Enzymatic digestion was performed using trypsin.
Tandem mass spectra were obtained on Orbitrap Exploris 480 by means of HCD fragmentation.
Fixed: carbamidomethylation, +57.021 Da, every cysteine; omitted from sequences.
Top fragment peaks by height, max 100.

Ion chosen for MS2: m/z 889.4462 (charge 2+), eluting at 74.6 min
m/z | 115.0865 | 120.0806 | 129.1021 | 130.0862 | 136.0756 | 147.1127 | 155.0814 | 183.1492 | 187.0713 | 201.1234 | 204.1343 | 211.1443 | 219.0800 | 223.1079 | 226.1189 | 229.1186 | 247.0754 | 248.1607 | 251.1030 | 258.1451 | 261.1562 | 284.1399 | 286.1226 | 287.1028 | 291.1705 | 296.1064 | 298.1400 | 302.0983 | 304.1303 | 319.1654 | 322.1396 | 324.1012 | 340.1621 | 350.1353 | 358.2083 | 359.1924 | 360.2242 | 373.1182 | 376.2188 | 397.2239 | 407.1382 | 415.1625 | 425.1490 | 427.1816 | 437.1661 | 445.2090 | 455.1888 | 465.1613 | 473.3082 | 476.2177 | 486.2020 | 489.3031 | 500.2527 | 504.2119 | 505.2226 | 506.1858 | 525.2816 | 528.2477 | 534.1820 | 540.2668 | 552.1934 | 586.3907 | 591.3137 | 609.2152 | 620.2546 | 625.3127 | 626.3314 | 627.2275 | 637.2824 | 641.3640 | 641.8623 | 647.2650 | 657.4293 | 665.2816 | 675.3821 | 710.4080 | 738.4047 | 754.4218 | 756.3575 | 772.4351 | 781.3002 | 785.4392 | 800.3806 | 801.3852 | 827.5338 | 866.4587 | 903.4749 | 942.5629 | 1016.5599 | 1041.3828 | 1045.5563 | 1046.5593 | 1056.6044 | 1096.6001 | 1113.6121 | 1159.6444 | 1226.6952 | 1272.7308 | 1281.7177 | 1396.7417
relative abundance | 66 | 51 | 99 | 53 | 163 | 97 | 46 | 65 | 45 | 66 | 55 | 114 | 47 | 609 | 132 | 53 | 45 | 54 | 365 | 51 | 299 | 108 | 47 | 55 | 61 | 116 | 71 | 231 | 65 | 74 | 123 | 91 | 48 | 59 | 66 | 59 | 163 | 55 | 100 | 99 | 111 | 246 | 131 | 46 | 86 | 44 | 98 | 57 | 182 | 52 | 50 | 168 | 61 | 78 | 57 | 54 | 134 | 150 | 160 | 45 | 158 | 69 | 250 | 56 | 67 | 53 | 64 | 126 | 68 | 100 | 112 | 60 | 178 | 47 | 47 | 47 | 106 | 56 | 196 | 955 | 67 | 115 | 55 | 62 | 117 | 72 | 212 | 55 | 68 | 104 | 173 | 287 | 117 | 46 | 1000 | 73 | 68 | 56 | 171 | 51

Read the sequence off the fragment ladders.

The uncharged mass of the precursor at m/z 889.4462 (2+) is 1776.878 Da.

Start at 19.018 (water plus a proton) and follow the y series from the C-terminus:
y1 147.1127: +128.0949 = K
y2 248.1607: +101.0480 = T
y3 376.2188: +128.0581 = Q
y4 489.3031: +113.0843 = L/I
y5 675.3821: +186.0790 = W
y6 772.4351: +97.0530 = P
y7 903.4749: +131.0398 = M
y8 1016.5599: +113.0850 = L/I
y9 1113.6121: +97.0522 = P
y10 1226.6952: +113.0831 = L/I
Mass difference, last y ion to MH+: 551.19 = unidentified residues

Stepping through the b ions from the N-terminus, beginning from a proton (1.007):
b2 251.1030: +250.0957 = a gap that may be S + Y (this step gives no order)
b3 322.1396: +71.0366 = A
b4 437.1661: +115.0265 = D
b5 552.1934: +115.0273 = D
b6 665.2816: +113.0882 = L/I

These steps get as far as {250.0957}ADDLPLMPWLQTK, leaving the gaps open. Any L could be I.

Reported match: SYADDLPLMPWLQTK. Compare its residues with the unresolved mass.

The gap of 250.0957 is SY, calculated 250.095.
The whole peptide comes to 1776.876 Da, against 1776.878 measured.

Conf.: near certain, 99%
Interpreted peaks:
- y1-H2O, 129.1021
- y1-NH3, 130.0862
- imm(Y), 136.0756
- y1, 147.1127
- internal LP-CO, 183.1492
- internal AD, 187.0713
- internal DL-CO, 201.1234
- internal LP, 211.1443
- a2, 223.1079
- internal DL, 229.1186
- y2, 248.1607
- b2, 251.1030
- internal PW, 284.1399
- internal ADD, 302.0983
- b3-H2O, 304.1303
- b3, 322.1396
- internal YAD, 350.1353
- y3-H2O, 358.2083
- y3-NH3, 359.1924
- y3, 376.2188
- internal PWL, 397.2239
- b4, 437.1661
- internal YADD, 465.1613
- y4, 489.3031
- internal PWLQ, 525.2816
- b5-H2O, 534.1820
- b5, 552.1934
- internal PLMPW, 625.3127
- internal PWLQT, 626.3314
- a6, 637.2824
- b6-H2O, 647.2650
- b6, 665.2816
- y5, 675.3821
- internal PLMPWL, 738.4047
- y6-H2O, 754.4218
- y6, 772.4351
- y7, 903.4749
- y8, 1016.5599
- y9, 1113.6121
- y10, 1226.6952